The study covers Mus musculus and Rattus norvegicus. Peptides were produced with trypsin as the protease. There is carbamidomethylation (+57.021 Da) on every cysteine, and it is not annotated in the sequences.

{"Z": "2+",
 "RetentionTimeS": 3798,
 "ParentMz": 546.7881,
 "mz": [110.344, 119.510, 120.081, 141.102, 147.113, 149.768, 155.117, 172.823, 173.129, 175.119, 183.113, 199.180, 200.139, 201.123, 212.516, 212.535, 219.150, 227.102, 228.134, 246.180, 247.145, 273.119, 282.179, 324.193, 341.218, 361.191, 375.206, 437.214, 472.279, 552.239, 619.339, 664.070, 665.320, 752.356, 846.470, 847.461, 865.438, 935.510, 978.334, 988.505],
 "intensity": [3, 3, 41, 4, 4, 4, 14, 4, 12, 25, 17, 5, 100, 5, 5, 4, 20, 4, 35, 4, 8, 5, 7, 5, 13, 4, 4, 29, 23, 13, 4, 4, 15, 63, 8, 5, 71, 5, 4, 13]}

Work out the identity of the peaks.
120.081: imm(F) | 173.129: int. LS-CO | 175.119: y1 | 183.113: int. LS-H2O | 200.139: a2 | 201.123: int. LS | 228.134: b2 | 273.119: y2-NH3 | 324.193: b3-NH3 | 341.218: b3 | 437.214: y3 | 552.239: y4 | 665.320: y5 | 752.356: y6 | 865.438: y7

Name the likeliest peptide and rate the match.
NLLSLDFDR
Confidence in the match: 99%

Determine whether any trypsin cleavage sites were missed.
No, none.

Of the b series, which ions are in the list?
b2 and b3.

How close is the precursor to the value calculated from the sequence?
Computed m/z 546.7878, giving +0.5 ppm error.

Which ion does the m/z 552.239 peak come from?
Assignment for m/z 552.239: y4, i.e. the last 4 residues (DFDR), charge 1+.